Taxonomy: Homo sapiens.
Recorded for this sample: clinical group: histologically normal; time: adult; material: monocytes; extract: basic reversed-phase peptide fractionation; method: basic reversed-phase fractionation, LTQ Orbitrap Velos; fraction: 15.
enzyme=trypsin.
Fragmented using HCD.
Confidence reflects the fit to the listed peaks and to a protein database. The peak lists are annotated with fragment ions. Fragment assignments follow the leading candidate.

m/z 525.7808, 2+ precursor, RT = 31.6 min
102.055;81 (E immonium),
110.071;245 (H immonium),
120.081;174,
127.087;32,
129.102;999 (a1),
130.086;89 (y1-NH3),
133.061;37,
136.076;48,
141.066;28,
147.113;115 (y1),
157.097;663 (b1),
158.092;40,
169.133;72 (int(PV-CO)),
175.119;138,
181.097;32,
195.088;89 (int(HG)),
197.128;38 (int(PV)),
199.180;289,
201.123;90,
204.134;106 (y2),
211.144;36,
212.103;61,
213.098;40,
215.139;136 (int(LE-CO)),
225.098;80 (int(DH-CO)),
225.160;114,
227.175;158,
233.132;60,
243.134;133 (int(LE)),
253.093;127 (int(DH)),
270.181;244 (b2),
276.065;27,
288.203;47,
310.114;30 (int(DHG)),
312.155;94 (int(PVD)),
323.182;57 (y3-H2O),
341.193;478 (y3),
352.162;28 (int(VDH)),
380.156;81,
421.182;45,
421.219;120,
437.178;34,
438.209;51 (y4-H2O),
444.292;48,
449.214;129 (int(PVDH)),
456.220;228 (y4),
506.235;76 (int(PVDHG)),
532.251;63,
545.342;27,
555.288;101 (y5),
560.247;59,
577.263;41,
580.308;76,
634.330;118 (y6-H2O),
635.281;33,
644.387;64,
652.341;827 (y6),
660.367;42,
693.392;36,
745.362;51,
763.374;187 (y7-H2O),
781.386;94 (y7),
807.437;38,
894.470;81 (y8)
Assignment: [+43.0058]-LLEPVDHGK - 0.99
PTMs: carbamylation on the N-terminus | Calculated monoisotopic mass: 1049.5506 Da | Error: -3.3 ppm | Share of listed intensity explained: 72% | From protein: Probable ATP-dependent RNA helicase DDX46 (DDX46, Q7L014) | Organism: Homo sapiens | Observed mass: 1049.547 Da